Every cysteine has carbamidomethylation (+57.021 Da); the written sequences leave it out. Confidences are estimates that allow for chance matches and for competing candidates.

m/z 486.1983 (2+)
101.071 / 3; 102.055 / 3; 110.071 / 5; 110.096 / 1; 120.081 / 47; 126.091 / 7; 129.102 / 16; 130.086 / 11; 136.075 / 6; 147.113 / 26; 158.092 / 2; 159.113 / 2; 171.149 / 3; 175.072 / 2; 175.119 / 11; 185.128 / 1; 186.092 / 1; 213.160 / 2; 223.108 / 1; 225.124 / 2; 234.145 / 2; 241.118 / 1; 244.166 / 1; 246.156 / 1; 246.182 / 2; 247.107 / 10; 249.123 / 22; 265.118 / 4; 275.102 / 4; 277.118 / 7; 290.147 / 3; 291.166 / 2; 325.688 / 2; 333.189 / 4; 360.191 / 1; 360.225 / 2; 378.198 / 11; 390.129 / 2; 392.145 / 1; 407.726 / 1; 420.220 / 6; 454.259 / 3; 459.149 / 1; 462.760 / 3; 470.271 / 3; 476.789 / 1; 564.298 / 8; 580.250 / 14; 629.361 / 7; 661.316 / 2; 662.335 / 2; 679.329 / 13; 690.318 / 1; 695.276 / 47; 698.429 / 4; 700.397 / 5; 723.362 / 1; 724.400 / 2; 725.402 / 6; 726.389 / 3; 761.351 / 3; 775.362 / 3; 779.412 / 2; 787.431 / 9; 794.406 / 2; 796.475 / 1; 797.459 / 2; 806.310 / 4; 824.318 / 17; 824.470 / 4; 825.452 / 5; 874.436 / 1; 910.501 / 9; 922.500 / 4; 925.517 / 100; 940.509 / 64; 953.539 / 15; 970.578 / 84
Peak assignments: 175.119 = y1 +R, 246.156 = y2 +A, 333.189 = y3 +S, 420.220 = y4 +S, 580.250 = y5 +C, 695.276 = y6 +D, 824.318 = y7 +E, 277.118 = b2 +FE, 392.145 = b3 +D, 158.092 = y1-NH3, 806.310 = y7-H2O, 249.123 = a2, 102.055 = immonium E, 120.081 = immonium F
Hits:
1) FEDCSSAR	firm, 99%
Mods: only the fixed ones | Elemental formula: C38H58N12O16S | Calculated mass: 970.3814 Da | Precursor mass error: +0.6 ppm | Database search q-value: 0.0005 | Order not shown by the fragments: none

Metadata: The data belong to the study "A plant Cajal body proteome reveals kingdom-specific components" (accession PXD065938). Taxon: Nicotiana benthamiana. Conditions of this sample: material: leaf nuclear fractions and isolated Cajal bodies; extract: fluorescence-activated sorted nuclei and particles, crosslink reversed; method: label-free, Orbitrap Exploris 480, top20 HCD; pooled peak list. The digest was prepared with trypsin. Peaks come from MaxQuant's processed lists, in which most multiply charged fragments are given as 1+.